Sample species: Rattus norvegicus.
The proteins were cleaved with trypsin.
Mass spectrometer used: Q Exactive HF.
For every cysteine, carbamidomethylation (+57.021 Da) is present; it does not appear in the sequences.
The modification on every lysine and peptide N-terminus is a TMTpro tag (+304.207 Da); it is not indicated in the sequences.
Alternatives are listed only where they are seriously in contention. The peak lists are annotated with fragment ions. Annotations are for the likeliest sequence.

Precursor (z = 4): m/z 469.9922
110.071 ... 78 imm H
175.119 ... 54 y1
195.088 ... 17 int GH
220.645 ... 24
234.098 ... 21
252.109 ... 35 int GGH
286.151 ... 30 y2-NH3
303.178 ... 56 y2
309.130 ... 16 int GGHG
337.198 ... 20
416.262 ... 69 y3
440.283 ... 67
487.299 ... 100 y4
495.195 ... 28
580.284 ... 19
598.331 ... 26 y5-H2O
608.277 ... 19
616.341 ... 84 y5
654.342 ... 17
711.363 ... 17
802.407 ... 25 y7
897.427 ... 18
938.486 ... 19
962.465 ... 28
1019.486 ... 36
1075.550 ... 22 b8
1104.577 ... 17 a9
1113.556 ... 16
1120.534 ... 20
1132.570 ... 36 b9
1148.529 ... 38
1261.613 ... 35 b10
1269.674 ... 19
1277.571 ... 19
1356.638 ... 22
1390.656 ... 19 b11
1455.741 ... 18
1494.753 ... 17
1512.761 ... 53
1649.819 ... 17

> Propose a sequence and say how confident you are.
IGGHGGEYGEEALQR
Probability: 99%

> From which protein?
Hemoglobin subunit alpha-1/2 (Hba1, P01946), residues 18 to 32; number of other genes with the same peptide: 4.

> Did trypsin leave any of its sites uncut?
No, none.

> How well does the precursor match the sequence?
Calculated m/z: 469.9923; error: -0.2 ppm.

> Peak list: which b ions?
b8, b9, b10 and b11.